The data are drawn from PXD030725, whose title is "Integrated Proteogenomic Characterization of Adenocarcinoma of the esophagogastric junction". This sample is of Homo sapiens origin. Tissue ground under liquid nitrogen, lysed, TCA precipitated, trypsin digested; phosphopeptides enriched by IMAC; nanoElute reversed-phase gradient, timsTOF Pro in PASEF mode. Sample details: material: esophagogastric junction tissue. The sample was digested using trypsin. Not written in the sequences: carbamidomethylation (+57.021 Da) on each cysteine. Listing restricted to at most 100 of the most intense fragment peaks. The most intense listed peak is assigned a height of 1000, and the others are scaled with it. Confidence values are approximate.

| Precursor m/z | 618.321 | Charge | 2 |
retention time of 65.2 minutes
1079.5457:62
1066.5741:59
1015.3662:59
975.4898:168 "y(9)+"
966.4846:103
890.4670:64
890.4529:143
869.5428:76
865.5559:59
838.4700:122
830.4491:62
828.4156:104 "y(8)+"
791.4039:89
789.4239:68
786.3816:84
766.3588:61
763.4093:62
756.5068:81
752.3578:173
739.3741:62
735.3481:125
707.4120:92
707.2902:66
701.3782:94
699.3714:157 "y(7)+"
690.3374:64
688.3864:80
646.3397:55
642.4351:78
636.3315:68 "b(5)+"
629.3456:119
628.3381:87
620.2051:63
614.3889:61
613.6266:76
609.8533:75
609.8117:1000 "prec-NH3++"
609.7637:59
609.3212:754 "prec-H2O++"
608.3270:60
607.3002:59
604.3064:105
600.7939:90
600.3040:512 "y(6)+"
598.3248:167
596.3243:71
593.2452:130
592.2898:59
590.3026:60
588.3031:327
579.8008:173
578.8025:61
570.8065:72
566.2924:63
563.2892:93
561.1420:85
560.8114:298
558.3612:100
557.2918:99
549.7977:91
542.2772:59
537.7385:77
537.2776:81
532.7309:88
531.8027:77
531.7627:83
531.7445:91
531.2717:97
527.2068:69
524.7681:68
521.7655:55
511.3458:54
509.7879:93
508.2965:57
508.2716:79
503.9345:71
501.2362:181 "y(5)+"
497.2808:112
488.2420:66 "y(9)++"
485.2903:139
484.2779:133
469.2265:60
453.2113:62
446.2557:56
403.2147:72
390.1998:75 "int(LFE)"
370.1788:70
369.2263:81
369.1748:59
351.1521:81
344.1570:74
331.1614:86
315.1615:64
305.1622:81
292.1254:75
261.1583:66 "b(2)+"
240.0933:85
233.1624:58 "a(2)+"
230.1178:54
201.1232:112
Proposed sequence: FLFEVVPGGDR
Confidence: very high
Share of listed intensity explained: 29% | Backbone bonds with an ion: 5 of 10 | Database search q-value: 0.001 | Organism: Homo sapiens | Neutral mass: 1234.627 Da | Order taken from the database: F1-L2, P7-R11